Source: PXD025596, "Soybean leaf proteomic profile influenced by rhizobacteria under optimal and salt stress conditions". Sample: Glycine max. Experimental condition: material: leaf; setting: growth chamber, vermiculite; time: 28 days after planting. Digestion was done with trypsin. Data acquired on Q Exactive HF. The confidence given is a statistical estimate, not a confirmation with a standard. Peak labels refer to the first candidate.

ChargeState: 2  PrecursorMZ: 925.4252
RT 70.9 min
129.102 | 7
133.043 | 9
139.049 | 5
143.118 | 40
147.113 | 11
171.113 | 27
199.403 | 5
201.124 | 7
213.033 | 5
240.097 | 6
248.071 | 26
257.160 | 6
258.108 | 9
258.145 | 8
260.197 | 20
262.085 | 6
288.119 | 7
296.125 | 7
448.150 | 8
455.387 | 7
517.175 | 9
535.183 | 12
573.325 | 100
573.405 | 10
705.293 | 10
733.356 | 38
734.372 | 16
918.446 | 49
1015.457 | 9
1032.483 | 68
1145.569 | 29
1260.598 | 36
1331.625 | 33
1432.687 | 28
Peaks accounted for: {"y1-H2O": 129.102, "immonium C(cam)": 133.043, "a2": 143.118, "y1": 147.113, "b2": 171.113, "IS internal": 201.124, "SC[Carbamidomethyl] internal": 248.071, "b3": 258.145, "y2": 260.197, "C[Carbamidomethyl]T internal": 262.085, "TAD internal": 288.119, "C[Carbamidomethyl]TAD internal": 448.150, "y5": 573.325, "b7": 705.293, "y6": 733.356, "y8": 918.446, "y9-NH3": 1015.457, "y9": 1032.483, "y10": 1145.569, "y11": 1260.598, "y12": 1331.625, "y13": 1432.687}
Peptide: GISC[Carbamidomethyl]TADINGQC[Carbamidomethyl]PSELK
How sure: 0.99
Modifications: carbamidomethylation on C4 and carbamidomethylation on C12 | Chemical formula: C74H124N22O29S2 | Theoretical neutral mass: 1848.8346 Da | Error: +0.7 ppm | Cleavages seen: 12 of 16 | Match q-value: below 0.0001 | Measured neutral mass: 1848.836 Da